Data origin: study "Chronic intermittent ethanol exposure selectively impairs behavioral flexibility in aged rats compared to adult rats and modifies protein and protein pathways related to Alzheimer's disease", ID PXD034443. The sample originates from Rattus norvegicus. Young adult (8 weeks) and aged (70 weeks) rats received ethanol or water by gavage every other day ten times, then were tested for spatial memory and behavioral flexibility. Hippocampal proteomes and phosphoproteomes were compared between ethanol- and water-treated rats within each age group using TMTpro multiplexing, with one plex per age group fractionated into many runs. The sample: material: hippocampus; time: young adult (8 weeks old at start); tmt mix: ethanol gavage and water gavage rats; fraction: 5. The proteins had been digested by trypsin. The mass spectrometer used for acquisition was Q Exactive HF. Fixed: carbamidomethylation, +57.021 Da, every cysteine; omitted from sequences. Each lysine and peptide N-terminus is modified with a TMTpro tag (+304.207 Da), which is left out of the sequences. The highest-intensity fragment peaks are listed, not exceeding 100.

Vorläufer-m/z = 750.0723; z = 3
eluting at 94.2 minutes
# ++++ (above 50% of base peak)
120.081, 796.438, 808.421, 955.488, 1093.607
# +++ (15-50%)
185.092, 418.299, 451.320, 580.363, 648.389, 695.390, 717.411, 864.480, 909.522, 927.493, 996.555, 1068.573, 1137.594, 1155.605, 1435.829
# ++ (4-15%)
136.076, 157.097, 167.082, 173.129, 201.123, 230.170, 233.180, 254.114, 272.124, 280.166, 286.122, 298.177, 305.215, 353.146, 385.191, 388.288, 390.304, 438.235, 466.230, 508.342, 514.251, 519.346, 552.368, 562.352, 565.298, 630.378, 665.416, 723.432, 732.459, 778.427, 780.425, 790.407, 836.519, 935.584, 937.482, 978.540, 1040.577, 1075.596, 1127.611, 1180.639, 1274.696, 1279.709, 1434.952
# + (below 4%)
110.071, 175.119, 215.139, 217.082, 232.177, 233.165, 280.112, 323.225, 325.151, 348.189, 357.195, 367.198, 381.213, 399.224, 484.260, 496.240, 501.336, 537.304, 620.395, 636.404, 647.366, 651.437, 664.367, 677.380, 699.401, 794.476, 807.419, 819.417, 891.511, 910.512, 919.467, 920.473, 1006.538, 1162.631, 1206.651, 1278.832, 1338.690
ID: LTECFLSPSLTDEK
Confidence in the match: 99%
Bond coverage: 13 of 13
Protein: cAMP and cAMP-inhibited cGMP 3',5'-cyclic phosphodiesterase 10A (Pde10a, Q9QYJ6)
Protein positions: 15-28
Organism: Rattus norvegicus
Neutral mass: 2247.195 Da
Annotated peaks: 451.320: y1, 580.363: y2, 695.390: y3, 796.438: y4, 909.522: y5, 996.555: y6, 1093.607: y7, 1180.639: y8, 647.366: y9^2, 418.299: b1, 519.346: b2, 648.389: b3, 808.421: b4, 955.488: b5, 1068.573: b6, 1155.605: b7, 562.352: y2-H2O, 677.380: y3-H2O, 778.427: y4-H2O, 891.511: y5-H2O, 978.540: y6-H2O, 1075.596: y7-H2O, 1162.631: y8-H2O, 501.336: b2-H2O, 630.378: b3-H2O, 790.407: b4-H2O, 937.482: b5-H2O, 1137.594: b7-H2O, 390.304: a1, 620.395: a3, 780.425: a4, 927.493: a5, 1040.577: a6, 1127.611: a7, 157.097: internal-SP-CO, 167.082: internal-SP-H2O, 173.129: internal-LS-CO, 185.092: internal-SP, 201.123: internal-LS, 215.139: internal-LT, 217.082: internal-TD, 254.114: internal-SPS-H2O, 272.124: internal-SPS, 280.166: internal-LSP-H2O, 298.177: internal-LSP, 348.189: internal-FLS, 399.224: internal-PSLT, 514.251: internal-PSLTD, 120.081: Imm-F, 305.215: intact tag